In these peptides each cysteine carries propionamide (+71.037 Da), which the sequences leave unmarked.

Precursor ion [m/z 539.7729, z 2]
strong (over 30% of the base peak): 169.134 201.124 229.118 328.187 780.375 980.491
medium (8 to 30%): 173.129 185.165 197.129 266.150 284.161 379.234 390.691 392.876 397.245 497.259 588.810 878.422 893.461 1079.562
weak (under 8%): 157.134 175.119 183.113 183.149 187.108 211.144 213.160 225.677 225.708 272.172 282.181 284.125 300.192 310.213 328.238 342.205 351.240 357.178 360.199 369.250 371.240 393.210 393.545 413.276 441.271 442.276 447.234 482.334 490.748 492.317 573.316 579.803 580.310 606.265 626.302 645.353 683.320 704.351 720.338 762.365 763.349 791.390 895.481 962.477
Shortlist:
  SLSSMMAVPR - 0.90
Molecular formula: C44H79N13O14S2
Monoisotopic mass: 1077.5311 Da
Error: +0.1 ppm
Cleavages seen: 7 of 9
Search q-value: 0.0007
Precursor neutral mass: 1077.531 Da
Specificity: one end was not made by the enzyme
Order not shown by the fragments: S1-L2, S4-M5
Peak assignments: 173.129 = a2, 175.119 = y1, 183.113 = b2-H2O, 201.124 = b2, 272.172 = y2, 357.178 = b4-H2O, 371.240 = y3, 442.276 = y4, 573.316 = y5, 791.390 = y7, 878.422 = y8

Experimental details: Proteolysis: trypsin. For these measurements the instrument was Orbitrap Exploris 240 and fragmentation was done by HCD.